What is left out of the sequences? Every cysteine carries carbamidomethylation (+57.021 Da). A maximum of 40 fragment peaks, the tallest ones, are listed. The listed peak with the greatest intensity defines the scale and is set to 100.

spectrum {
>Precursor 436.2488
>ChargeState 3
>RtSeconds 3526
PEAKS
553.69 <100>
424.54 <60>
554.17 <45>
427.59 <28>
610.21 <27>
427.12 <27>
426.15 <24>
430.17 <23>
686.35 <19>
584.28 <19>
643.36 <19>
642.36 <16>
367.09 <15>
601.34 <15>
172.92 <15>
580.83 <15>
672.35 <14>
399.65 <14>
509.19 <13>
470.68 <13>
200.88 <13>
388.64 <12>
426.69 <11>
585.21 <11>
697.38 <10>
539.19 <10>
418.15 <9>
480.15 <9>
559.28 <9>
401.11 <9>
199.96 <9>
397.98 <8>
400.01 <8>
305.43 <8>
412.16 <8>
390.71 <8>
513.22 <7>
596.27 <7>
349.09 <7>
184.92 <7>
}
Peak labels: 367.09 y3, 509.19 y5, 610.21 y6, 397.98 y8++, 513.22 b5, 584.28 b6, 697.38 b7, 399.65 b8++, 470.68 b10++, 390.71 b8-H2O++, 426.15 b9-H2O++, 580.83 b12++ or y12-H2O++
Plausible peptides:
#1 KGVLDALTAAGYK 0.99
Mods: none; Elemental formula: C59H99N15O18; Theoretical neutral mass: 1305.7293 Da; Error: -3.6 ppm; Matched intensity: 25%; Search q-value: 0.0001; Residues the ladder does not order: K1-D5, G11-K13

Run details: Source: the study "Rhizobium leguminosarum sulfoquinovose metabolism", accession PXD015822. Sample organism: Rhizobium cf. leguminosarum. Recorded for this sample: material: whole cell lysate; treatment: sulfoquinovose. For digestion, trypsin was used. Precursors were fragmented using CID; instrument: LTQ Orbitrap Elite. MS2 resolution: low (0.5 m/z tolerance).